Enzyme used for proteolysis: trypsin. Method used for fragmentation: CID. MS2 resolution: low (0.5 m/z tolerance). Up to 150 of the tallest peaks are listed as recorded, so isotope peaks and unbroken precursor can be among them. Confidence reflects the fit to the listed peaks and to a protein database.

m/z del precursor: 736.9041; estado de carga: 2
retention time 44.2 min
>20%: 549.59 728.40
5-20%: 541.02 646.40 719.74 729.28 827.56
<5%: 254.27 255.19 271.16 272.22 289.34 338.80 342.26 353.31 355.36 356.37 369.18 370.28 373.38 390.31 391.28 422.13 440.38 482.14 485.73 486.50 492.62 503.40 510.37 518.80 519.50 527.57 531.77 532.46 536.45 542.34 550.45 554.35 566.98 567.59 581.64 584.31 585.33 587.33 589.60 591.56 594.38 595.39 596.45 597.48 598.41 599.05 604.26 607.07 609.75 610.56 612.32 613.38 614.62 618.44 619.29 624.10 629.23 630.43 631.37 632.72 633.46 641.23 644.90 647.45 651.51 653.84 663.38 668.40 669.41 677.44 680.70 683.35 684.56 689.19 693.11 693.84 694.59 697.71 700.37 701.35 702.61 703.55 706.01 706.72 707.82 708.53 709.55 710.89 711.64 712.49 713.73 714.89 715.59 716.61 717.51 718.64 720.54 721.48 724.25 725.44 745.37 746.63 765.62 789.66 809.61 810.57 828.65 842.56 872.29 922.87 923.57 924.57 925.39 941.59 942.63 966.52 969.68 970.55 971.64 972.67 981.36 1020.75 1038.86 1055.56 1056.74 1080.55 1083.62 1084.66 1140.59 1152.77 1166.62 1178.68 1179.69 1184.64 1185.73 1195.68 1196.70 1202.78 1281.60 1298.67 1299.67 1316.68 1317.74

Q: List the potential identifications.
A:
1. FLDNRVPQLTNR: 99%

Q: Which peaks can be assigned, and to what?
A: 549.59 y9^2+; 607.07 y10^2+; 646.40 b5; 647.45 b5 isotope; 728.40 y6; 729.28 y6 isotope; 827.56 y7; 828.65 y7 isotope; 1083.62 b9; 1084.66 b9 isotope; 1298.67 b11; 1299.67 b11 isotope

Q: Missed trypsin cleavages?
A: Missed cleavages: 1; C-terminal to R5.

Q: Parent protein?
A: ATP synthase subunit b (A0A8W8J0D1), residues 254 to 265; it is shared, with other genes numbering 8.

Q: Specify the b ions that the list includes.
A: b5, b9 and b11.

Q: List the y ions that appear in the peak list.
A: y6, y7, y9 and y10.